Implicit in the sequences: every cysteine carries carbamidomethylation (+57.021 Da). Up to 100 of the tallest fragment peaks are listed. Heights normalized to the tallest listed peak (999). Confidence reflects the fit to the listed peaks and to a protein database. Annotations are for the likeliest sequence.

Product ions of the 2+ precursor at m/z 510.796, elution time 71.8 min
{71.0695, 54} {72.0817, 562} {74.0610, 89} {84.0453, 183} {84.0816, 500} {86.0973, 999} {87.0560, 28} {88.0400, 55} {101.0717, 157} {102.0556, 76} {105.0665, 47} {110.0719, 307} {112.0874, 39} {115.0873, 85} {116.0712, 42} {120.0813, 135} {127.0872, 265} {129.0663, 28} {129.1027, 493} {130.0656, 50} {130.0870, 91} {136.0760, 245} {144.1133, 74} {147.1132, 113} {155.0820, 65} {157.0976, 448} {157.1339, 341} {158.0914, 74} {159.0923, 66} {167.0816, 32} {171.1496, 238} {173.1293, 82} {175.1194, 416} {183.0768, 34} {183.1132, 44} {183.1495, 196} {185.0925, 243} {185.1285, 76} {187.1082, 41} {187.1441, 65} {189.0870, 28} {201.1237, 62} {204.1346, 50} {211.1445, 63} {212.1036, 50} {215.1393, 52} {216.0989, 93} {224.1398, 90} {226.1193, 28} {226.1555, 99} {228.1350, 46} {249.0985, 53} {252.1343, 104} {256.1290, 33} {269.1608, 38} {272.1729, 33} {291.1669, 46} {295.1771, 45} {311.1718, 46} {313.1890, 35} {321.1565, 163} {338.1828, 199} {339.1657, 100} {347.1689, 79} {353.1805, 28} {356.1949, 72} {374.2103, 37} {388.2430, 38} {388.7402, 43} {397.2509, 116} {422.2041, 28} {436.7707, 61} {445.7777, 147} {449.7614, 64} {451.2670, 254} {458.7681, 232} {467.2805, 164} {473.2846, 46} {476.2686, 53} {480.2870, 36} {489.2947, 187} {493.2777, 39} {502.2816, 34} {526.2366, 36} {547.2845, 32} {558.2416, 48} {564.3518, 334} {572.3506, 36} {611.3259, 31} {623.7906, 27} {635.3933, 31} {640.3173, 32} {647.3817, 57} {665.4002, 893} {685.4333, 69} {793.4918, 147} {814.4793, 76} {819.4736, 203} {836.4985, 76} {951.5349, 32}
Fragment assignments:
  175.12 y1+ +R
  338.18 y2+ +Y
  451.27 y3+ +I
  564.35 y4+ +L
  665.40 y5+ +T
  836.50 y6+ +K[+43.0058]
  467.28 y7++ +P
  185.09 b2+ +SP
  356.19 b3+ +K[+43.0058]
  158.09 y1-NH3+
  321.16 y2-NH3+
  819.47 y6-NH3+
  458.77 y7-NH3++
  167.08 b2-H2O+
  339.17 b3-NH3+
  157.10 a2+
  502.28 parent-NH3++
  187.14 int TL-CO
  215.14 int TL
  269.16 int PK[+43.0058]
  74.06 immonium T
  86.10 immonium L/I
  112.09 immonium R-NH3
  136.08 immonium Y
Peptide: SPK[+43.0058]TLIYR
Probability correct: 85%
Runners-up: something else [15%]
PTMs: carbamylation on K3
Formula: C46H77N13O13
Monoisotopic mass: 1019.5764 Da
Share of listed intensity explained: 43%
Backbone bonds with an ion: 7 of 7
Precursor neutral mass: 1019.577 Da

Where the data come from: The protease here was trypsin. Acquired on Q Exactive HF with HCD.